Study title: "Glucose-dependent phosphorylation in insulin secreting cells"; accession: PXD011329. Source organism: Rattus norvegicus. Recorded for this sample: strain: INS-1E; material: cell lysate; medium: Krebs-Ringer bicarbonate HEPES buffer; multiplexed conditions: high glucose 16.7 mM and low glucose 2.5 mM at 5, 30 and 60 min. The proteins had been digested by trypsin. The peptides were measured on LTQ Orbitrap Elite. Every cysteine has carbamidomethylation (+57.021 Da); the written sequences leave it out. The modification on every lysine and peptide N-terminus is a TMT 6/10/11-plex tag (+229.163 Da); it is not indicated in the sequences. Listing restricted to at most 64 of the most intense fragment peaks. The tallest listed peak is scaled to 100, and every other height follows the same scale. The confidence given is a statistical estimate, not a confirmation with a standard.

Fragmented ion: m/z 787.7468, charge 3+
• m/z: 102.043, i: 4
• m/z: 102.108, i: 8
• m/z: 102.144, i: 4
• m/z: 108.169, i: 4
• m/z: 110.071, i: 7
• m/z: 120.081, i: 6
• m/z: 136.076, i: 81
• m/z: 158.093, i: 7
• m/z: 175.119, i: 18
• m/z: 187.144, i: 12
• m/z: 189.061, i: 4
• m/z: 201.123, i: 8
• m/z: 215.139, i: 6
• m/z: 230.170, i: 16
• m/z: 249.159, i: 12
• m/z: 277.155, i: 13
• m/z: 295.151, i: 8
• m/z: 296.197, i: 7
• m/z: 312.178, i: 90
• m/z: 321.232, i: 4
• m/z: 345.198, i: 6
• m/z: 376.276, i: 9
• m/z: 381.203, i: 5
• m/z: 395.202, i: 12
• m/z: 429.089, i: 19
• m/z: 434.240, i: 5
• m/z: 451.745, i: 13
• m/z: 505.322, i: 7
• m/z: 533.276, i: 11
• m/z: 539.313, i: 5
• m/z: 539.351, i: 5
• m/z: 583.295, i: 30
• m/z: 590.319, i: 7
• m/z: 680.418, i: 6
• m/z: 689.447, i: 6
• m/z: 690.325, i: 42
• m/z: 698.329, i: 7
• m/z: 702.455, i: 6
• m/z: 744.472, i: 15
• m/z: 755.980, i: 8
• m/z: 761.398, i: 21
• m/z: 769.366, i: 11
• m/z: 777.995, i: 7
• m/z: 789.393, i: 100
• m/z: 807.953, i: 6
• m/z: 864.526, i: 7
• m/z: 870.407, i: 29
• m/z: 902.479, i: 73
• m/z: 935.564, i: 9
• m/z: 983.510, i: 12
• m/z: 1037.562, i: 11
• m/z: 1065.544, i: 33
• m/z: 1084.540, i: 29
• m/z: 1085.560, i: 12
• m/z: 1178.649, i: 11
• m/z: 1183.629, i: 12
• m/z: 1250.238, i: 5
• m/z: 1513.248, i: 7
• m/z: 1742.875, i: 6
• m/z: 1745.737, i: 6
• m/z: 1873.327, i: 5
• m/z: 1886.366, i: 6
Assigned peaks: {"175.12": "y1", "312.18": "y2", "583.30": "y5", "698.33": "y6", "769.37": "y7", "870.41": "y8", "1084.54": "y10", "345.20": "b1", "690.33": "b6", "789.39": "b7", "902.48": "b8", "1065.54": "b9", "158.09": "y1-NH3", "295.15": "y2-NH3", "761.40": "a7", "187.14": "internal-TI-CO", "201.12": "internal-VT", "215.14": "internal-TI", "249.16": "internal-IY-CO", "277.16": "internal-IY", "110.07": "imm H", "136.08": "imm Y", "230.17": "cleaved tag"}
Sequences that fit:
* DGSSGGVIYLVTITADGVDHR - almost certain
Chemical formula: C99[13C]4H166N27[15N]O35 | Monoisotopic mass: 2360.2175 Da | Explained intensity: 69% | Cleavages seen: 12 of 20 | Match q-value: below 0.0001 | Organism: Rattus norvegicus | Neutral mass: 2360.219 Da